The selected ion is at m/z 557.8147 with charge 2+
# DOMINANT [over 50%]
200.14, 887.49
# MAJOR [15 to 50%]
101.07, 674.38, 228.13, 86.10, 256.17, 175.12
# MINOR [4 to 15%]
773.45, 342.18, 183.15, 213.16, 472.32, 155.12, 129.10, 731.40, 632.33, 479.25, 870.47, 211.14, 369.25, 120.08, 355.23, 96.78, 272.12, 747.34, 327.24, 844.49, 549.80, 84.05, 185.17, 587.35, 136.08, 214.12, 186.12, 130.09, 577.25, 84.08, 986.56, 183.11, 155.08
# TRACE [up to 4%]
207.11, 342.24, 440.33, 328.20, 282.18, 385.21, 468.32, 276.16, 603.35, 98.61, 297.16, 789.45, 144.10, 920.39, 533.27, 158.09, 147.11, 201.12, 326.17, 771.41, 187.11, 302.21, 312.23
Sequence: (+57.02)-AVNVSDVVVR
Probability correct: 85%
Elemental formula: C47H83N15O16; Calculated monoisotopic mass: 1113.6142 Da; Precursor error: +0.6 ppm; Bond coverage: 7 of 9
Marked peaks:
101.07  a1+
158.09  y1-NH3+
175.12  y1+
186.12  internal VN-CO
187.11  internal VS
200.14  a2+
214.12  internal VN
228.13  b2+
342.18  b3+
472.32  y4+
587.35  y5+
674.38  y6+
773.45  y7+
870.47  y8-NH3+
887.49  y8+
986.56  y9+

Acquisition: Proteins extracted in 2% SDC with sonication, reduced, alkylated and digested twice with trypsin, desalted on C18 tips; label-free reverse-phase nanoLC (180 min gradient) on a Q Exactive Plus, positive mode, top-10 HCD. Conditions of this sample: organism: Synechococcus; treatment: cyanophage infection. The peptides result from digestion with trypsin. Acquired with HCD fragmentation.